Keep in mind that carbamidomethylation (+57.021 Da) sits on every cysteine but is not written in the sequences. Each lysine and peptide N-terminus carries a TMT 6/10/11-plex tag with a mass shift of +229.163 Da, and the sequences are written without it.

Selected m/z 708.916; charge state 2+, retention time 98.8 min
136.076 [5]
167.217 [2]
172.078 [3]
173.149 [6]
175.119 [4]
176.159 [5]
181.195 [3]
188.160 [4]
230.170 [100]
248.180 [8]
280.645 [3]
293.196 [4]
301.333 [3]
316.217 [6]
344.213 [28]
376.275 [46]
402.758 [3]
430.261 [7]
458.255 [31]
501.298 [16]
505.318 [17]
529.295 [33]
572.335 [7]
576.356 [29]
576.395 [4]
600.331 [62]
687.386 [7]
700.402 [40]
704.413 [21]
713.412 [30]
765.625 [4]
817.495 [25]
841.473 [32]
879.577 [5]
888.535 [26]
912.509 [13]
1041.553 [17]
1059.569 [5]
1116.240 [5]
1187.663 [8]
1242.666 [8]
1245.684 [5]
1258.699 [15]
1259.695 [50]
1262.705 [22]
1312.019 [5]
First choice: NNAALQAEK
Match probability: 99%
Mods: only the fixed ones
Elemental formula: C55[13C]8H107N15[15N]2O19
Precursor neutral mass: 1415.817 Da
Residues whose order the peaks leave open: none
Assignments:
- intact tag, 230.170
- a1, 316.217
- b1, 344.213
- y1, 376.275
- a2, 430.261
- b2, 458.255
- a3, 501.298
- y2, 505.318
- b3, 529.295
- a4, 572.335
- y3, 576.356
- b4, 600.331
- y4-NH3, 687.386
- p-NH3++, 700.402
- y4, 704.413
- b5, 713.412
- y5, 817.495
- b6, 841.473
- y6, 888.535
- b7, 912.509
- b8, 1041.553

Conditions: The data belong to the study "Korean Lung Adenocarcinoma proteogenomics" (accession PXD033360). Source organism: Homo sapiens. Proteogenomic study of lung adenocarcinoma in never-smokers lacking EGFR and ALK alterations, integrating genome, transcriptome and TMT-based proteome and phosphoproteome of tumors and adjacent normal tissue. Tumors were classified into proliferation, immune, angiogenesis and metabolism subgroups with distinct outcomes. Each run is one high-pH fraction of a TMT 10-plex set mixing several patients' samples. Sample details: material: lung tissue; clinical group: never-smoker lung adenocarcinoma without EGFR or ALK alteration; extract: tryptic peptides, high-pH reversed-phase fraction, global proteome; fraction: 12. Protease for the digest: trypsin. Note that the data were acquired on Q Exactive with HCD fragmentation.